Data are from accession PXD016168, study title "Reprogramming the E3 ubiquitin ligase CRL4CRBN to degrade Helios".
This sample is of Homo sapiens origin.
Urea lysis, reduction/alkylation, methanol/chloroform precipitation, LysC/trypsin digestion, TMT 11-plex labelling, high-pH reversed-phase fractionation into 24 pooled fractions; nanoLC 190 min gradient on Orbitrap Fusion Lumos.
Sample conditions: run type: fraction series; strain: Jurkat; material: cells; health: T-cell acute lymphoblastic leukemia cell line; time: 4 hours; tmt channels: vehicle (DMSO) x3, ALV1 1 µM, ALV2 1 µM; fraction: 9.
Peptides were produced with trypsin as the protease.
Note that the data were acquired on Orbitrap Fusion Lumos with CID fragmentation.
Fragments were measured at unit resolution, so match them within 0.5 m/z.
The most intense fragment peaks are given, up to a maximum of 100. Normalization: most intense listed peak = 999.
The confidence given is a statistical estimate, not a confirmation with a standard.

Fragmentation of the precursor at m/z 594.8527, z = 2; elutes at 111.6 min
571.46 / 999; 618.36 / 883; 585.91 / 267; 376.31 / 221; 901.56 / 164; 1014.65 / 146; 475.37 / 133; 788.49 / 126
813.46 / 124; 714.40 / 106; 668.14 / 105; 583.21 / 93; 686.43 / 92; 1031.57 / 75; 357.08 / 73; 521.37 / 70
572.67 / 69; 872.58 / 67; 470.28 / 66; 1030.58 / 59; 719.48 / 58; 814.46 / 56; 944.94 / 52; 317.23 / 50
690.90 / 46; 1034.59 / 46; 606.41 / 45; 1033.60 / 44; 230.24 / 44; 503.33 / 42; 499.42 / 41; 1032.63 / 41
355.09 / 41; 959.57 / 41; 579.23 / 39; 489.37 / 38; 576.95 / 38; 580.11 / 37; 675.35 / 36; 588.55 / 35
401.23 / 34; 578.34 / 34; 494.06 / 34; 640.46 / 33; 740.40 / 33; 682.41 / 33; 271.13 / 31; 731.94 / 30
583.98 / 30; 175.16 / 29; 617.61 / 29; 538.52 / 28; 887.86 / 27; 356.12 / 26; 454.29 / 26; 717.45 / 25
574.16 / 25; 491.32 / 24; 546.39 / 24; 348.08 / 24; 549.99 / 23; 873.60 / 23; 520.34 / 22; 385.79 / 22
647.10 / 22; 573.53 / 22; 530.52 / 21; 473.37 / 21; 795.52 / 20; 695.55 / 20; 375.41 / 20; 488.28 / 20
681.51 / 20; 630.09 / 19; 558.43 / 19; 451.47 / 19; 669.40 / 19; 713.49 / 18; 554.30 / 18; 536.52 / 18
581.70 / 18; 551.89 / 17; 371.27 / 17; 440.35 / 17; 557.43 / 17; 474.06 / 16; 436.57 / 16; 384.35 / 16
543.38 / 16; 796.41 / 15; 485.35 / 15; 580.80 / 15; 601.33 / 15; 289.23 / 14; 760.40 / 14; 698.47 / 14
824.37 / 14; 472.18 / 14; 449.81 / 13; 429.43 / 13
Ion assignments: 175.16 (y1), 571.46 (y5), 686.43 (y6), 872.58 (y7), 317.23 (b1), 503.33 (b2), 618.36 (b3), 675.35 (b4), 788.49 (b5), 901.56 (b6), 1014.65 (b7), 475.37 (a2), 585.91 (precursor-18^2+)
Interpretation: (tmt)-SWN(deam)GLILR (99%)
PTMs: a TMT 6/10/11-plex tag on the N-terminus and deamidation on N3; Matched intensity: 50%; Cleavages seen: 7 of 7; Precursor neutral mass: 1187.691 Da